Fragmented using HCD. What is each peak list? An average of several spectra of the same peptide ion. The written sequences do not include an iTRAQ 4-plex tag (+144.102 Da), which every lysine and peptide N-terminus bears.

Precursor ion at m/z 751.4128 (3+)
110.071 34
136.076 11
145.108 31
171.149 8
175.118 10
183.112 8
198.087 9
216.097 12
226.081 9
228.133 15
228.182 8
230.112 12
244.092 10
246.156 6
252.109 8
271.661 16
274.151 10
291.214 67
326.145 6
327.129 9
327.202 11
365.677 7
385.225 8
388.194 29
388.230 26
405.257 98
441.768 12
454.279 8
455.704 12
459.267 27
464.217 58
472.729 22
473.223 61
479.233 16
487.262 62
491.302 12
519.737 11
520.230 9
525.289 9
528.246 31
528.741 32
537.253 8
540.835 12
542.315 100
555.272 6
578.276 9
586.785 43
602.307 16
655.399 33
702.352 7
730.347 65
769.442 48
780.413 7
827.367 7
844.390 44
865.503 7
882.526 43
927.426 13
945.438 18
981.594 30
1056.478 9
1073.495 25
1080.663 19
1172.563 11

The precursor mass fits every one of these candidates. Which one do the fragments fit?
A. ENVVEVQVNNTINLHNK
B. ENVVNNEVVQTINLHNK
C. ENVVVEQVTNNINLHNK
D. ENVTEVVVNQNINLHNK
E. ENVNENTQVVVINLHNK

Option E. Matched fragment ions of the b and y series: 12 for A, 12 for B, 12 for C, 12 for D and 21 for E.

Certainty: secure, 99%
Marked peaks: 291.214 y_1; 405.257 y_2; 542.315 y_3; 271.661 y_3(2+); 655.399 y_4; 769.442 y_5; 385.225 y_5(2+); 882.526 y_6; 441.768 y_6(2+); 981.594 y_7; 491.302 y_7(2+); 1080.663 y_8; 540.835 y_8(2+); 274.151 b_1; 388.194 b_2; 487.262 b_3; 730.347 b_5; 844.390 b_6; 945.438 b_7; 1073.495 b_8; 1172.563 b_9; 388.230 y_2-17; 525.289 y_3-17; 865.503 y_6-17; 827.367 b_6-17; 927.426 b_7-18; 1056.478 b_8-17; 246.156 a_1; 459.267 a_3; 702.352 a_5; 198.087 internal NT-18; 216.097 internal NT; 226.081 internal NE-18; 228.133 internal QV; 230.112 internal TQ; 244.092 internal NE; 252.109 internal HN; 327.202 internal QVV; 479.233 internal NLHN; 110.071 imm(H); 145.108 whole tag